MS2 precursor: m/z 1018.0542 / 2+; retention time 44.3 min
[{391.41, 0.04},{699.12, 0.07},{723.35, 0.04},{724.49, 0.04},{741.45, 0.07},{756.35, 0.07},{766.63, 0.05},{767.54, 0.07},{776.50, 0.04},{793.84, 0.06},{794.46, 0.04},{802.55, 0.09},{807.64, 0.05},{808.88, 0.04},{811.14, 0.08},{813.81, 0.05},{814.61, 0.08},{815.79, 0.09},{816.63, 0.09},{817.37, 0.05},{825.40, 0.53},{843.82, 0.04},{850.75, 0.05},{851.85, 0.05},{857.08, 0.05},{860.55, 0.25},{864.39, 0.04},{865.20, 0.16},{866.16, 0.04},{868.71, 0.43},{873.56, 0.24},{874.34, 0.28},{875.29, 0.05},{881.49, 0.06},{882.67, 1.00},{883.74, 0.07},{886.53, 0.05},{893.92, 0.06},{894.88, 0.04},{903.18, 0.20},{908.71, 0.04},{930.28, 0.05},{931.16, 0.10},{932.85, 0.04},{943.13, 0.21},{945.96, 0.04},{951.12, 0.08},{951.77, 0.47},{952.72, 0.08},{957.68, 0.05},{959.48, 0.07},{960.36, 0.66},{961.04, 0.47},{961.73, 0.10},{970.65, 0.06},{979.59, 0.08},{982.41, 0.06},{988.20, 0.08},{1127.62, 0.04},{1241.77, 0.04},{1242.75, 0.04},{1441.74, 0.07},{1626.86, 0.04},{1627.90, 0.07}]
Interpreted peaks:
794.46,y8
960.36,y18²⁺
741.45,b6
970.65,b8 +KT
1241.77,b11 +SAL
1441.74,b13 +TV
1626.86,b15 +NA
882.67,b16²⁺ +H
931.16,b17²⁺ +P
951.77,y18-H2O²⁺
723.35,b6-H2O
873.56,b16-H2O²⁺
1242.75,b11+i
Candidate: DVRNKQKTSALTVNAHPGV [99%]
Molecular formula: C86H147N29O28; Calculated mass: 2034.0970 Da; Error: -1.6 ppm; Backbone bonds with an ion: 8 of 18; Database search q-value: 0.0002; From protein: Ribosome assembly protein rrb1 (rrb1, Q9P783); Protein positions: 320-338; Residues the ladder does not order: V2-Q6, K7-T8, S9-L11, T12-V13, N14-A15, G18-V19

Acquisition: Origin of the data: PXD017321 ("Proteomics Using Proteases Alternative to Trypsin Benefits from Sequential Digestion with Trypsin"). The origin of the sample is Schizosaccharomyces pombe OY26. Sample details: strain: oy26; material: whole cell lysate; extract: in-gel digest with AspN. Enzyme: Asp-N. Acquisition details: instrument LTQ Orbitrap Elite, fragmentation CID. Low-resolution MS/MS; allow 0.5 m/z on fragment masses.